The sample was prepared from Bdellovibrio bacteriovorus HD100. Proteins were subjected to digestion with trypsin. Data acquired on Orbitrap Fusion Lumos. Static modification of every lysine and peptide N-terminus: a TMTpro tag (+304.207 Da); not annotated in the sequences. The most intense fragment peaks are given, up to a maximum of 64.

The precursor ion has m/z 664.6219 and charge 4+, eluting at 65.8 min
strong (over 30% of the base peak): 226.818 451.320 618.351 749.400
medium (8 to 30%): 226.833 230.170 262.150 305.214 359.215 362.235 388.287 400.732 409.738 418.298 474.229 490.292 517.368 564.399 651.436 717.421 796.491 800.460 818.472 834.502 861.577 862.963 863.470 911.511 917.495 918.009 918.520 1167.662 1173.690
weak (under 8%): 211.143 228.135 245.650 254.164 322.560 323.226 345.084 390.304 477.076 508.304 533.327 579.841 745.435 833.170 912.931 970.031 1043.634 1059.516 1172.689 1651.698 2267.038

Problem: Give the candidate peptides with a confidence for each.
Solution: GQQVTLNLGSNYGLKPDSR, secure

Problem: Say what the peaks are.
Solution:
- b3+, 618.35
- y11++, 749.40
- y2+, 262.15
- b2+, 490.29
- y13++ 13C, 863.47
- y4+, 474.23
- intact tag, 305.21
- b1+, 362.24
- y13++, 862.96
- b5+, 818.47
- b5-H2O+, 800.46
- b4+, 717.42
- y15++, 970.03

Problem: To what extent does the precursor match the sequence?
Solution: The mass error is -2.0 ppm, as the calculated m/z is 664.6232.

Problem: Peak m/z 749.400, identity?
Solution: The peak at m/z 749.400 is the ion y11++, which here means the last 11 residues (GSNYGLKPDSR), charge 2+.